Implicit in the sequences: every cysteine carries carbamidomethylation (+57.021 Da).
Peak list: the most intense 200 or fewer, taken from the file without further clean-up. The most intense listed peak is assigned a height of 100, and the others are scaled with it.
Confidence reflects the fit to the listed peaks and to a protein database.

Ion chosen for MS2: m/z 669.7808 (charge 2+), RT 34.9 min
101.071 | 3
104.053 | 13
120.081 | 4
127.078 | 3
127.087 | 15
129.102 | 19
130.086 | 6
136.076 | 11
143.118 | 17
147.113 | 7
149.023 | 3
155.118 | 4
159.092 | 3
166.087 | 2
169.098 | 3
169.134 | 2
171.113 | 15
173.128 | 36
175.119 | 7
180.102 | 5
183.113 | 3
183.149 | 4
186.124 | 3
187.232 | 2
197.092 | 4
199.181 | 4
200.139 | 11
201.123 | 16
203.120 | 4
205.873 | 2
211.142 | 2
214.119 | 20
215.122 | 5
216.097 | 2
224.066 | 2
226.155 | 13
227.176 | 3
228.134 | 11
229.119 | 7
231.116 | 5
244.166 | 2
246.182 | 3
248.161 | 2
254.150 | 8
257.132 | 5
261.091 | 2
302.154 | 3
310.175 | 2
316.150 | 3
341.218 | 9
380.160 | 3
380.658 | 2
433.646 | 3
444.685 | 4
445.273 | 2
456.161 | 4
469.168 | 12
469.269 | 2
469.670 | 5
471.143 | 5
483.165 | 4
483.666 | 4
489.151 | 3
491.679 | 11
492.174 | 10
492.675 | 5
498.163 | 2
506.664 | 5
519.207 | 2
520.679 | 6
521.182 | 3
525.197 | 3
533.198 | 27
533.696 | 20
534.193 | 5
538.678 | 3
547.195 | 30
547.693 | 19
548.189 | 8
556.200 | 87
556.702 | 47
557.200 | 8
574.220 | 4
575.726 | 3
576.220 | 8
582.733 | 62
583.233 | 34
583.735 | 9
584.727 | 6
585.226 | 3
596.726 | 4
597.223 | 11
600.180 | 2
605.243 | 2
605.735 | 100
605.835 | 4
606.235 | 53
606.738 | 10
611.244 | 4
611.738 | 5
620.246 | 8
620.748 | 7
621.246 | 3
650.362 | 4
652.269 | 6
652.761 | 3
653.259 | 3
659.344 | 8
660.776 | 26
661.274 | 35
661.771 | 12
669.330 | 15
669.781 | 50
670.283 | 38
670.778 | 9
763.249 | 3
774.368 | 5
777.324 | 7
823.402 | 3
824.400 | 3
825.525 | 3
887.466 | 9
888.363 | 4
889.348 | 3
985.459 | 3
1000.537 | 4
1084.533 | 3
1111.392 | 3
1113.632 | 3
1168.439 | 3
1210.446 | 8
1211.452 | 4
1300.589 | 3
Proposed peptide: VAMMEYMAQVK plus a calcium ion in place of two protons (+37.947 Da), site not determined (75%)
Measured neutral mass: 1337.547 Da
Ions assigned: 147.113 [y1], 246.182 [y2], 445.273 [y4], 519.207 [y8 2+], 1168.439 [y9], 584.727 [y9 2+], 620.246 [y10 2+], 171.113 [b2], 302.154 [b3], 600.180 [b5], 763.249 [b6], 129.102 [y1-H2O], 130.086 [y1-NH3], 888.363 [y7-H2O], 889.348 [y7-NH3], 444.685 [y7-H2O 2+], 575.726 [y9-H2O 2+], 576.220 [y9-NH3 2+], 611.244 [y10-H2O 2+], 611.738 [y10-NH3 2+], 143.118 [a2], 660.776 [precursor-H2O 2+], 661.274 [precursor-NH3 2+], 669.781 [precursor 2+], 101.071 [imm(Q)], 104.053 [imm(M)], 136.076 [imm(Y)], 585.226 [y9 2+ M+1], 620.748 [y10 2+ M+1], 621.246 [y10 2+ M+2], 661.771 [precursor-NH3 2+ M+1], 670.283 [precursor 2+ M+1], 670.778 [precursor 2+ M+2]

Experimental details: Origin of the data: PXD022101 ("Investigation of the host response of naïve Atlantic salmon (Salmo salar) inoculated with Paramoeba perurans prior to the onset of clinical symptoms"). The material is from Salmo salar. Enzyme used for proteolysis: trypsin. Instrument: Q Exactive, HCD.